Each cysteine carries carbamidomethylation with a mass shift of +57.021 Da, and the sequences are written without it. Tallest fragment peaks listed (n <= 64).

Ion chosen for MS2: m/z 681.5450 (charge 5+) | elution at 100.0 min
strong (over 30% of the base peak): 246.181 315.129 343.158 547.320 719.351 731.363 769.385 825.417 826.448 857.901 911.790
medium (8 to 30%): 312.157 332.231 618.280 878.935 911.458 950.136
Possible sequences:
1. INDLTDPNMLAHLLKYDSTQGRFDGNVEVK: 60%
Peak identities: y2 = 246.18; y15^2 = 857.90; y24^3 = 911.46; b3 = 343.16; b7 = 769.39; b19^3 = 719.35; y24^3 iso1 = 911.79

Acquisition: Sample: Streptococcus mutans serotype C. Digest: trypsin. Spectra were acquired on Q Exactive HF.